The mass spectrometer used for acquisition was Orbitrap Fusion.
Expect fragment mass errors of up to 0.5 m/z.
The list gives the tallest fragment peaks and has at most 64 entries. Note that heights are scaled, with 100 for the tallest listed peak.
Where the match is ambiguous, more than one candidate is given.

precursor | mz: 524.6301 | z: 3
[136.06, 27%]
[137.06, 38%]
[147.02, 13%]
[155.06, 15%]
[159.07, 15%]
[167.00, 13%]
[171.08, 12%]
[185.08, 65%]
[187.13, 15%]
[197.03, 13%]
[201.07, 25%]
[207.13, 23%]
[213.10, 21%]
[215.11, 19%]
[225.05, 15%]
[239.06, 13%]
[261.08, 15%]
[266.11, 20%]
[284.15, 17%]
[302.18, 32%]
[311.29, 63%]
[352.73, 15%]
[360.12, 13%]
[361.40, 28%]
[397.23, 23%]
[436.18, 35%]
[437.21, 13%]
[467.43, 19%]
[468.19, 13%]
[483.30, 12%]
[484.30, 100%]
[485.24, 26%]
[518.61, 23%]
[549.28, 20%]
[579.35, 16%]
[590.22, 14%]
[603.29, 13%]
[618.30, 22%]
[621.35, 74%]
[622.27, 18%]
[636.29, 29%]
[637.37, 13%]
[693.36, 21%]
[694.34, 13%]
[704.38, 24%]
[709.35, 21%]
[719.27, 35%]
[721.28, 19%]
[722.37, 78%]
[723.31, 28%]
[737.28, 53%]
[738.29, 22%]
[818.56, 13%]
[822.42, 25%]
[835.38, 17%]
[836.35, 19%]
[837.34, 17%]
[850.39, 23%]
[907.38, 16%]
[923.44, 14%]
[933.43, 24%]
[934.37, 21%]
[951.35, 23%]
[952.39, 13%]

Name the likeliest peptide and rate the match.
1. GR[+10.0083]PDLSTLTHSIVR[+10.0083], 99%

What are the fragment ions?
185.08  y1
284.15  y2
397.23  y3
484.30  y4
621.35  y5
311.29  y5++
722.37  y6
835.38  y7
436.18  b4
549.28  b5
636.29  b6
737.28  b7
850.39  b8
603.29  y5-H2O
704.38  y6-H2O
618.30  b6-H2O
933.43  b9-H2O
518.61  prec-H2O+++
437.21  b4 isotope
485.24  y4 isotope
622.27  y5 isotope
637.37  b6 isotope
723.31  y6 isotope
738.29  b7 isotope

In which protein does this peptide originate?
HIRA-interacting protein 3 (HIRIP3, Q9BW71), residues 17 to 30.

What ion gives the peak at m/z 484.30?
The identity of the m/z 484.30 peak is y4: the last 4 residues (SIVR), charge 1+.

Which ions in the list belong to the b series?
b4, b5, b6, b7 and b8.